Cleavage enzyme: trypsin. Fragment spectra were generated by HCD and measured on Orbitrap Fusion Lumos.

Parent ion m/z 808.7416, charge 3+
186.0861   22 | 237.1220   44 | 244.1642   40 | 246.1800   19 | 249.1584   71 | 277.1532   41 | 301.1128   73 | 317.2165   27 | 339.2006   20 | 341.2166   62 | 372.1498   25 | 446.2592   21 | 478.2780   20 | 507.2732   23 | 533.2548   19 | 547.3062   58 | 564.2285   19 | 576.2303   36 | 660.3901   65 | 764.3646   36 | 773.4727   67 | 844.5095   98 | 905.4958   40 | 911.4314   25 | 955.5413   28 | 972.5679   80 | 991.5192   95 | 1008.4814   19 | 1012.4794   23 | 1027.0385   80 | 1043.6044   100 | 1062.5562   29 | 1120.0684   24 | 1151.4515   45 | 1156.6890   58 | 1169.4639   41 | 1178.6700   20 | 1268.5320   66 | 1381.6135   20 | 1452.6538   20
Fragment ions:
317.22 y3
446.26 y4
547.31 y5
660.39 y6
773.47 y7
844.51 y8
972.57 y9
1043.60 y10
1156.69 y11
991.52 y20++
1027.04 y21++
1062.56 y22++
1120.07 y23++
186.09 b2
301.11 b3
372.15 b4
1169.46 b13
1268.53 b14
1381.61 b15
1452.65 b16
955.54 y9-NH3
478.28 y9-NH3++
1151.45 b13-H2O
Top candidate: ANDAAGDGTTTATVLAQAIITEGLK plus a sodium ion in place of a proton (+21.982 Da), site not determined 90%
Measured neutral mass: 2423.203 Da